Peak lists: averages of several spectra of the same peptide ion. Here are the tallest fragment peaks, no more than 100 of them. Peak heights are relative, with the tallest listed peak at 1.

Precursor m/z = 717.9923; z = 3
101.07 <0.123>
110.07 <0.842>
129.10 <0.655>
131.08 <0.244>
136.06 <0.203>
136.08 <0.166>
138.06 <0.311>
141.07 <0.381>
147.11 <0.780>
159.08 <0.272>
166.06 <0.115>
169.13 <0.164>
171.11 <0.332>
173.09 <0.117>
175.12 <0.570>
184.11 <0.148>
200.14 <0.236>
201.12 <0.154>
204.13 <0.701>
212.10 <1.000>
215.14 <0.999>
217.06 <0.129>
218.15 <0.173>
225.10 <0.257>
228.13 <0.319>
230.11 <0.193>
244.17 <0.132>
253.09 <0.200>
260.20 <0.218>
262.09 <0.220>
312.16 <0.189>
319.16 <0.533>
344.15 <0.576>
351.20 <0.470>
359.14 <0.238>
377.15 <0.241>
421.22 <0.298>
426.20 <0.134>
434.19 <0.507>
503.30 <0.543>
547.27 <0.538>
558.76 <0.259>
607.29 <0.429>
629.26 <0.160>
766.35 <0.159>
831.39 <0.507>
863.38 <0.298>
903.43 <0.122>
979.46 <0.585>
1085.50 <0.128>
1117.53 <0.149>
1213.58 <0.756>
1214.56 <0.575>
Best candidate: GTAM[Oxidation]NPVDHPHGGGEGRN[Deamidated]FGK
Posterior probability: 0.99
Theoretical neutral mass: 2150.9552 Da; Share of listed intensity explained: 55%; Backbone bonds with an ion: 10 of 20; Order taken from the database: G1-T2, P6-H9, G12-N18
Fragment assignments:
ion	m/z
imm. H	110.07
y1-H2O	129.10
a2	131.08
b2-H2O	141.07
y1	147.11
b2	159.08
int TA	173.09
y2	204.13
b3-H2O	212.10
int DH-CO	225.10
b3	230.11
int DH	253.09
int M[Oxidation]N	262.09
int PVD	312.16
y3	351.20
b4-H2O	359.14
b4	377.15
int NPVD	426.20
y11²⁺	558.76
y12²⁺	607.29
y16²⁺	831.39
y10	979.46
y12	1213.58
y12 M+1	1214.56

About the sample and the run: Species: Escherichia coli. The fragments were produced by HCD.